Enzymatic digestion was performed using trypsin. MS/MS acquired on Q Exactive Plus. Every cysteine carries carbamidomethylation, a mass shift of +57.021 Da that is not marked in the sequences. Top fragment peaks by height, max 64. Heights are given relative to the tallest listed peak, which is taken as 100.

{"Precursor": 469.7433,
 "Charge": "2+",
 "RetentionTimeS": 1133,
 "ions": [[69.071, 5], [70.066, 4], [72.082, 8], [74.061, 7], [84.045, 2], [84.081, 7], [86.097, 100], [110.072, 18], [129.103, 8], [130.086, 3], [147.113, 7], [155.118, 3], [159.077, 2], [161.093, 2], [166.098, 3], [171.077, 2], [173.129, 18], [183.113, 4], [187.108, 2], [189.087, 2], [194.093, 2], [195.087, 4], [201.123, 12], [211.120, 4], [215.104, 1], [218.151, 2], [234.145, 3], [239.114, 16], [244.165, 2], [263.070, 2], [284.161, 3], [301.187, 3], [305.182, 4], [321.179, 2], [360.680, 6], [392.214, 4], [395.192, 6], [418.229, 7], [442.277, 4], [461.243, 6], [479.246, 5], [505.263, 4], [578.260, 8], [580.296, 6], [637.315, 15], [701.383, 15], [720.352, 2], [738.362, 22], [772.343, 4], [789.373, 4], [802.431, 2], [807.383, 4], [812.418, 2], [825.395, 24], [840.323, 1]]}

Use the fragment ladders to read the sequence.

For precursor m/z 469.7433 and charge 2+: neutral mass 937.472 Da.

Starting from water plus a proton (19.018), the y series reads from the C-terminus:
y1 147.113: +128.095 = K
y2 218.151: +71.038 = A
y3 305.182: +87.031 = S
y4 392.214: +87.032 = S
y5 479.246: +87.032 = S
y6 580.296: +101.050 = T
y7 637.315: +57.019 = G
y8 738.362: +101.047 = T
y9 825.395: +87.033 = S
MH+ exceeds the last y ion by 113.08, corresponding to L/I

We match the spectrum to ISTGTSSSAK, calculated mass 937.472 Da. The mass differences alone cannot distinguish L from I.

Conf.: very strong
Fragment matches:
- 147.113: y1
- 218.151: y2
- 305.182: y3
- 392.214: y4
- 479.246: y5
- 580.296: y6
- 637.315: y7
- 738.362: y8
- 825.395: y9
- 201.123: b2
- 129.103: y1-H2O
- 130.086: y1-NH3
- 720.352: y8-H2O
- 360.680: y8-H2O++
- 807.383: y9-H2O
- 183.113: b2-H2O
- 284.161: b3-H2O
- 173.129: a2
- 159.077: int TG
- 161.093: int ST-CO
- 171.077: int ST-H2O
- 189.087: int ST
- 74.061: imm(T)
- 84.081: imm(K-NH3)
- 86.097: imm(L/I)